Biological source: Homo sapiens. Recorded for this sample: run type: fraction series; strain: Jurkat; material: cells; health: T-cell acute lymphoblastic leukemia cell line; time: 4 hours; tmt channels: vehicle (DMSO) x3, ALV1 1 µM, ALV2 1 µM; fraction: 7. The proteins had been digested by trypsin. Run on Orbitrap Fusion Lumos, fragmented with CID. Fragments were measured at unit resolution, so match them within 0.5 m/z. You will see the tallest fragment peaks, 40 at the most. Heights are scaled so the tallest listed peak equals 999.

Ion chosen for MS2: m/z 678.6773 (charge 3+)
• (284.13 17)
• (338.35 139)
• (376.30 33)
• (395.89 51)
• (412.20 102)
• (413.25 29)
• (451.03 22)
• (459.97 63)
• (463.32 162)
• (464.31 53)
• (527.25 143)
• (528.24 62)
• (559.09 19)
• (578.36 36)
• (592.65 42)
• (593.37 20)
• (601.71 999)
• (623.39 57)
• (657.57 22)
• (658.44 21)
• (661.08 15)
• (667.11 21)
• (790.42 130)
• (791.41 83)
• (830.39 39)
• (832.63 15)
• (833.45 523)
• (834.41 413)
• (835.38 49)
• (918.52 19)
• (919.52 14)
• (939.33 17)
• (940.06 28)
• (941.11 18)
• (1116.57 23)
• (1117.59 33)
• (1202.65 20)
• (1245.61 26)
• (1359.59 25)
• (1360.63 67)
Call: [TMT6plex]-WC[Carbamidomethyl]GSIPWQDPDSK[TMT6plex]
Conf.: 99%
PTMs: a TMT 6/10/11-plex tag on the N-terminus, carbamidomethylation on C2 and a TMT 6/10/11-plex tag on K13
Chemical formula: C86[13C]8H138N20[15N]2O26S
Theoretical neutral mass: 2033.0082 Da
Matched intensity: 64%
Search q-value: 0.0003
Protein match: Transcription termination factor 2 (TTF2, Q9UNY4)
Location: 88-100
Organism: Homo sapiens
Observed mass: 2033.010 Da
Peaks accounted for: 376.30: y1; 463.32: y2; 578.36: y3; 338.35: y4^2; 790.42: y5; 395.89: y5^2; 918.52: y6; 459.97: y6^2; 601.71: y8^2; 833.45: b5; 1116.57: b7; 1359.59: b9; 464.31: y2+i; 791.41: y5+i; 919.52: y6+i